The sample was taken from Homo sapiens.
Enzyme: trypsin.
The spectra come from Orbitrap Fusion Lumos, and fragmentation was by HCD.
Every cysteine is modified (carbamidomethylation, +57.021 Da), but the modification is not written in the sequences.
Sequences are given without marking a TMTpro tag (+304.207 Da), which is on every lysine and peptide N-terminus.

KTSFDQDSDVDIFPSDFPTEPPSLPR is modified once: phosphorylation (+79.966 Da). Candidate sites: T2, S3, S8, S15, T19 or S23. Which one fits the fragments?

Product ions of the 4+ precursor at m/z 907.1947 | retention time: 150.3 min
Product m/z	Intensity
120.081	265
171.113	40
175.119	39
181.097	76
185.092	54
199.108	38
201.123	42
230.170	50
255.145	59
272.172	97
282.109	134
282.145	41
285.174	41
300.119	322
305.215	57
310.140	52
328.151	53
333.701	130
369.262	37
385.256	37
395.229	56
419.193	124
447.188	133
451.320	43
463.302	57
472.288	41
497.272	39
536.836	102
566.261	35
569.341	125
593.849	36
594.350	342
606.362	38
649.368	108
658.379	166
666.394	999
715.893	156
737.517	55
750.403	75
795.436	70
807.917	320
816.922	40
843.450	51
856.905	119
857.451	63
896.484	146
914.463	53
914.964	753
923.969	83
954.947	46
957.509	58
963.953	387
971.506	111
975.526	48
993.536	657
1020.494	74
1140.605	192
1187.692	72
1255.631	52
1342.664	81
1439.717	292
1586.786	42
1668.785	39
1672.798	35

The site of modification is S8; the peptide is KTSFDQDS(ph)DVDIFPSDFPTEPPSLPR. b5^2 at 594.350, b6^2 at 658.379 and b7^2 at 715.893 can be matched with the modification on S8, but not with it on S3. Take b5^2 at 594.350, b6^2 at 658.379 and b7^2 at 715.893: this evidence fits S8 and not T2. Ion(s) b9^2 at 856.905, b11^2 at 963.953 and y13 at 1439.717: match for S8, no match for S15.

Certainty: 0.99
Fragment matches: immonium F at 120.08; int PT-CO at 171.11; y1 at 175.12; int PT-H2O at 181.10; int PS at 185.09; int PT at 199.11; int SL at 201.12; y2-NH3 at 255.15; y2 at 272.17; int PSD-H2O at 282.11; int PPS at 282.15; y5^2 at 285.17; int PSD at 300.12; whole tag at 305.22; int PTE-H2O at 310.14; int PTE at 328.15; y6^2 at 333.70; b1^2 at 369.26; y3 at 385.26; int PPSL at 395.23; int FPSD at 447.19; b3^2 at 463.30; y4 at 472.29; y9^2 at 497.27; b4^2 at 536.84; y5 at 569.34; b5^2 at 594.35; y6-NH3 at 649.37; b6^2 at 658.38; y6 at 666.39; b7^2 at 715.89; b1 at 737.52; b8-H3PO4^2 at 750.40; y7 at 795.44; b9-H3PO4^2 at 807.92; b9^2 at 856.91; b10-H3PO4^2 at 857.45; y8 at 896.48; b11-H3PO4^2 at 914.96; b11-H2O^2 at 954.95; b11^2 at 963.95; b12-H3PO4^2 at 971.51; y9-H2O at 975.53; y9 at 993.54; b12^2 at 1020.49; y10 at 1140.61; b5 at 1187.69; y11 at 1255.63; y12 at 1342.66; y13 at 1439.72; y14 at 1586.79; b24-H2O^2 at 1668.79